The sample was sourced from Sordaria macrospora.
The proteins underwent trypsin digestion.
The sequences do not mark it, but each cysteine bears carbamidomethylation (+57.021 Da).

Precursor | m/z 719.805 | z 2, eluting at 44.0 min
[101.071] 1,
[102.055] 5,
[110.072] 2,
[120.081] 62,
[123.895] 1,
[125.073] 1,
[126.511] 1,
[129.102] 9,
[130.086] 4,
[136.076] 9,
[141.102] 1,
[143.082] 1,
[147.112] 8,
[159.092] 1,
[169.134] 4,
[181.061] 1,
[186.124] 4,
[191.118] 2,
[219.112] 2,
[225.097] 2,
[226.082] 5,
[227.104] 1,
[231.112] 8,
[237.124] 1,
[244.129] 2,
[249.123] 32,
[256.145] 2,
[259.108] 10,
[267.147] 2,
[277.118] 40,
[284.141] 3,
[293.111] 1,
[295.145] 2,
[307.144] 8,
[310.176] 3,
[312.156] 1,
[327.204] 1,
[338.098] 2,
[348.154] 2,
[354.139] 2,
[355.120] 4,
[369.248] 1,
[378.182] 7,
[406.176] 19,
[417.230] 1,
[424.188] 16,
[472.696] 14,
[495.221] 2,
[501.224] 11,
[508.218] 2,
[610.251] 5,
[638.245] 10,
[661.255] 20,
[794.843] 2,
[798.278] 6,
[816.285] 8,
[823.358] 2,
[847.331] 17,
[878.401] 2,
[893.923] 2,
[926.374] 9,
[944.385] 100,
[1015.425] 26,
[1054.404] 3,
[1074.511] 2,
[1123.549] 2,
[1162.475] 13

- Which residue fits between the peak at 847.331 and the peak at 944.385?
  The gap is 97.054, which matches proline (P), residue mass 97.053.

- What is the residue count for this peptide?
  11 residues.

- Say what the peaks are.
  102.055: a(1); 110.072: Imm-H; 120.081: Imm-F; 129.102: y(1)-H2O; 130.086: y(1)-NH3; 147.112: y(1); 159.092: Imm-W; 191.118: int. FA-CO; 219.112: int. FA; 249.123: a(2); 256.145: int. PW-CO; 259.108: b(2)-H2O; 267.147: int. FF-CO; 277.118: b(2); 284.141: int. PW; 295.145: int. FF; 307.144: y(2); 355.120: int. CGH; 406.176: b(3)-H2O; 424.188: b(3); 472.696: y(7)++; 495.221: b(4); 501.224: y(4); 508.218: y(8)++; 638.245: int. PWCGH; 661.255: y(5); 798.278: int. PWCGHC; 847.331: y(6); 944.385: y(7); 1015.425: y(8); 1162.475: y(9)

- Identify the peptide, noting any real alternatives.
  - EFFAPWCGHCK (99%)

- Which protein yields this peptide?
  Protein disulfide-isomerase (SMACR_00384, A0A8S8ZR77), residues 44 to 54.

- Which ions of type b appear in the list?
  b2, b3 and b4.

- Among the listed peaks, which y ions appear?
  y1, y2, y4, y5, y6, y7, y8 and y9.